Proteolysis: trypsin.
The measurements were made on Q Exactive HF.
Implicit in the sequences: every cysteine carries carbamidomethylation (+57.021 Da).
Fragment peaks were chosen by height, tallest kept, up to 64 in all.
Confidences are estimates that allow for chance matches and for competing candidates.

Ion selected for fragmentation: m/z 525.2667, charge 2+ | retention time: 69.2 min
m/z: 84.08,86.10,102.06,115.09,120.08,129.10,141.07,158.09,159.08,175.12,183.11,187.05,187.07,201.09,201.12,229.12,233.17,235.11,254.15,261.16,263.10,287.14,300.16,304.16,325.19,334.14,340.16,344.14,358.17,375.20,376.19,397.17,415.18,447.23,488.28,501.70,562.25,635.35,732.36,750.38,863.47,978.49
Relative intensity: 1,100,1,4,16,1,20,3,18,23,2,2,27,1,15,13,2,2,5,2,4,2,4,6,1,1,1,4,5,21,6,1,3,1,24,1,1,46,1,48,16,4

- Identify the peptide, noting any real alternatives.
  ADLDFLAER - confident

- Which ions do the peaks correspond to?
  86.10 [imm. L/I], 102.06 [imm. E], 120.08 [imm. F], 158.09 [y1-NH3], 159.08 [a2], 175.12 [y1], 187.07 [b2], 201.09 [int. AE], 201.12 [int. DL-CO], 229.12 [int. DL], 233.17 [int. FL-CO], 235.11 [int. DF-CO], 261.16 [int. FL], 263.10 [int. DF], 287.14 [y2-NH3], 300.16 [b3], 304.16 [y2], 344.14 [int. DLD], 358.17 [y3-NH3], 375.20 [y3], 376.19 [int. LDF], 397.17 [b4-H2O], 415.18 [b4], 488.28 [y4], 562.25 [b5], 635.35 [y5], 732.36 [y6-H2O], 750.38 [y6], 863.47 [y7], 978.49 [y8]